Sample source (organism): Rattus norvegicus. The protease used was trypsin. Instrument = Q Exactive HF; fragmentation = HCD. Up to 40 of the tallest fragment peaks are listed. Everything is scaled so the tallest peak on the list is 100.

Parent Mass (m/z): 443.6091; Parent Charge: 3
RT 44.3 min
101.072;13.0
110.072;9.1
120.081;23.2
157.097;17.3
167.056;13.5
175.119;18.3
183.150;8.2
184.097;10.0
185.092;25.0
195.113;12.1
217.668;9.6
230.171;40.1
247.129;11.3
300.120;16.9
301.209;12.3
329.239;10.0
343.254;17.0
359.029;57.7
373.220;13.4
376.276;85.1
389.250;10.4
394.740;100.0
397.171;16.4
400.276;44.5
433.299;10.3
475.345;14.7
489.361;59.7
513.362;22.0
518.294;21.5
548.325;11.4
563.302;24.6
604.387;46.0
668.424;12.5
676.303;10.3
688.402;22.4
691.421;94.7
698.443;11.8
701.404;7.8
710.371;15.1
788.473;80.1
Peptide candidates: {"[TMT6plex]-AVIQGLETLR": "99%"}
Calculated mass: 1327.8026 Da; Share of listed intensity explained: 20%; Bond coverage: 8 of 9; Precursor neutral mass: 1327.805 Da
Fragment ions: {"101.07": "Imm-Q", "175.12": "y1", "230.17": "cleaved tag", "301.21": "b1", "389.25": "y3", "400.28": "b2", "513.36": "b3", "518.29": "y4", "688.40": "y6", "698.44": "b5"}